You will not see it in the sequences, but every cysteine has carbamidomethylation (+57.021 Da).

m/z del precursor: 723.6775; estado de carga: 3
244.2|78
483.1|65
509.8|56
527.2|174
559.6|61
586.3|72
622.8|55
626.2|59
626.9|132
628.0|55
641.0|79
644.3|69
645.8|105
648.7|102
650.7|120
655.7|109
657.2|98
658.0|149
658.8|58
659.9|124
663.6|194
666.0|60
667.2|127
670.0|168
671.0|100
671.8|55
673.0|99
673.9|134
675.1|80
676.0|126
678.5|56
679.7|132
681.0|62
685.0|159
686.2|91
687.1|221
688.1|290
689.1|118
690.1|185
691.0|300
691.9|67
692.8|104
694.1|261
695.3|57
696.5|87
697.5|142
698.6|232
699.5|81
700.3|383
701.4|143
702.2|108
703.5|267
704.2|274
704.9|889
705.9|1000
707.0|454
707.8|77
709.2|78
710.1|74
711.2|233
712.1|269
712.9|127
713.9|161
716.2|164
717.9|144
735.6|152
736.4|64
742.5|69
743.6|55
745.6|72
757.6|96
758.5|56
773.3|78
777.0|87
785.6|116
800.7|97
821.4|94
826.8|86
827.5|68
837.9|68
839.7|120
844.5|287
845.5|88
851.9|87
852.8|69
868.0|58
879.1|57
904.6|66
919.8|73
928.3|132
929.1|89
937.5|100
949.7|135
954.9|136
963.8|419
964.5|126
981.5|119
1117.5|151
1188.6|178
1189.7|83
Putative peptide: VAREEDSGSGEAHSASVQGAPK
Confidence: almost certain, 99%
Elemental formula: C87H141N29O36
Observed mass: 2168.011 Da
Identified fragments:
m/z 963.8: b(20)^2+
m/z 700.3: b(6)
m/z 844.5: y(9) or b(8)
m/z 663.6: y(14)^2+ or b(13)^2+
m/z 1188.6: b(12)
m/z 527.2: y(11)^2+
m/z 735.6: y(16)^2+
m/z 1117.5: b(11)
m/z 717.9: p-18^3+
m/z 701.4: b(6) 13C
m/z 928.3: b(19)^2+
m/z 981.5: y(10)
m/z 757.6: y(8)
m/z 686.2: y(7)
m/z 1189.7: b(12) 13C
m/z 244.2: y(2)
m/z 742.5: b(15)^2+
m/z 559.6: b(11)^2+
m/z 758.5: y(8) 13C

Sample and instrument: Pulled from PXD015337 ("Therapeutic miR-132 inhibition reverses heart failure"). Species of origin: Rattus norvegicus. Recorded for this sample: material: neonatal rat cardiomyocytes, membrane protein fraction. Digestion enzyme: trypsin. Spectra were acquired on Orbitrap Fusion Lumos. Fragment m/z values are accurate only to about 0.5.